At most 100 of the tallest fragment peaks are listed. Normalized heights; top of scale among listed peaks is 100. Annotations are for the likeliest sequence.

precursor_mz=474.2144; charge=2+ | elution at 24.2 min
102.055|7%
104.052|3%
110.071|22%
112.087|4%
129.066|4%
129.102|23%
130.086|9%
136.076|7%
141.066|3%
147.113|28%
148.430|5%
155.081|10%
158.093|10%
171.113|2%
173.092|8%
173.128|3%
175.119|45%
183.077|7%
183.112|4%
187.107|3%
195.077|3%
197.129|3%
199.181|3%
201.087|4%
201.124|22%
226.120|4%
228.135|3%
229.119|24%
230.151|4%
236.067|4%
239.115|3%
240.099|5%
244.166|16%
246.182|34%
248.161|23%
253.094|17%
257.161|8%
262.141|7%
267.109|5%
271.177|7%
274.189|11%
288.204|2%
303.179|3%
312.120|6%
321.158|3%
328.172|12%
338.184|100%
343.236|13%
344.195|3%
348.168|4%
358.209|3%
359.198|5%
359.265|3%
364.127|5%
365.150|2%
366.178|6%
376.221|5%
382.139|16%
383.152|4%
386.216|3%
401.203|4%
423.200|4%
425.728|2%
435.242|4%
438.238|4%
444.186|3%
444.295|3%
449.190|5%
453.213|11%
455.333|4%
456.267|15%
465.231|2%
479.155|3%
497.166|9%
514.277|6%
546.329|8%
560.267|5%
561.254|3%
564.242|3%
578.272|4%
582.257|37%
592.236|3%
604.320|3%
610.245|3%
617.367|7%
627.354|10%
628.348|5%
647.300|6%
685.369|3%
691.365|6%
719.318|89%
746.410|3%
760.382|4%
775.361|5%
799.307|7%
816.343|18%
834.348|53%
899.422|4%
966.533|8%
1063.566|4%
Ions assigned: 102.06 imm E; 110.07 imm H; 112.09 imm R-NH3; 136.08 imm Y; 158.09 y1-NH3; 175.12 y1; 201.12 a2; 229.12 b2; 239.12 int. HE-CO; 253.09 int. DH; 267.11 int. HE; 321.16 y2-NH3; 338.18 y2; 348.17 b3-H2O; 364.13 int. DHE-H2O; 366.18 b3; 382.14 int. DHE; 453.21 y3; 497.17 int. DHED; 564.24 y4-H2O; 582.26 y4; 592.24 b5-H2O; 610.25 b5; 719.32 y5; 816.34 y6-H2O; 834.35 y6
Peptide: IDHEDYR (firm, 99%)
Chemical formula: C40H58N12O15
Error: -0.2 ppm
Cleavages seen: 6 of 6
Neutral mass: 946.414 Da
Residues whose order the peaks leave open: none

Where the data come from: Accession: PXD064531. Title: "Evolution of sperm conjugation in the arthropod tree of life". enzyme=trypsin. Source instrument: Orbitrap Fusion Lumos.